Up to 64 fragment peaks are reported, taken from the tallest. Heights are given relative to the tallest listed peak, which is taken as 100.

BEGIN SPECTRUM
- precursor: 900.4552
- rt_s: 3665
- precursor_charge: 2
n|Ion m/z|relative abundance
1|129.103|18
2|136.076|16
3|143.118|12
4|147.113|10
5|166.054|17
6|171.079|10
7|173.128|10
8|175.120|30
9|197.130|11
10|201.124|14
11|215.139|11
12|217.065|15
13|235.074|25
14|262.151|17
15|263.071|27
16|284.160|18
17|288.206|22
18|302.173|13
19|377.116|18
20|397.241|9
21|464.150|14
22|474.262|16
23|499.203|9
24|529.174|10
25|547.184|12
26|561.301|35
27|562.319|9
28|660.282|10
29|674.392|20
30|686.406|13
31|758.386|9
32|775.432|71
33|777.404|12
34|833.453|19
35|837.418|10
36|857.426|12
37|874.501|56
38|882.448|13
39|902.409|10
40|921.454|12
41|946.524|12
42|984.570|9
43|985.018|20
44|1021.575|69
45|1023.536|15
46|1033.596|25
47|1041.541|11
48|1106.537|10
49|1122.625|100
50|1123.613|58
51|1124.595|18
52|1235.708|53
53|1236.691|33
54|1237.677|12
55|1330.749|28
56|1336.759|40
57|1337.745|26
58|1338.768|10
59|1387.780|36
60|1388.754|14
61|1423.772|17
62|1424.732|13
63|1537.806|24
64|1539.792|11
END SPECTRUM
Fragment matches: {"175.120": "y1", "288.206": "y2", "474.262": "y4", "561.301": "y5", "674.392": "y6", "775.432": "y7", "874.501": "y8", "1021.575": "y9", "1122.625": "y10", "1235.708": "y11", "1336.759": "y12", "1423.772": "y13", "1537.806": "y14", "263.071": "b2", "377.116": "b3", "464.150": "b4", "547.184": "b5-H2O", "660.282": "b6-H2O", "235.074": "a2", "173.128": "int(VT-CO)", "197.130": "int(TL-H2O)", "201.124": "int(VT)", "215.139": "int(TL)", "284.160": "int(STL-H2O)", "302.173": "int(STL)"}
Proposed peptide: N[+0.9840]M[+15.9949]NSTLTFVTLSGELR
Conf.: confident
Next best: -
Monoisotopic mass: 1798.8771 Da; Explained intensity: 54%; Bond coverage: 13 of 15; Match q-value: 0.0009; Protein: Phenazine biosynthesis-like domain-containing protein (PBLD, P30039); Species: Homo sapiens; Order not shown by the fragments: N1-M2, G13-E14

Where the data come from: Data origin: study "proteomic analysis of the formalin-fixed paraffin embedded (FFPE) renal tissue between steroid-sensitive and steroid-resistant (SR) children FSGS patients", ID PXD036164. The sample derives from Homo sapiens. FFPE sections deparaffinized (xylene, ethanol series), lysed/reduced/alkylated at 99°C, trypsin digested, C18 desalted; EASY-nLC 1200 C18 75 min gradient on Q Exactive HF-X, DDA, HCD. The sample: material: kidney biopsy, formalin-fixed paraffin-embedded; clinical group: focal segmental glomerulosclerosis (children). The peptides come from proteins digested with trypsin. Precursor fragmentation: HCD.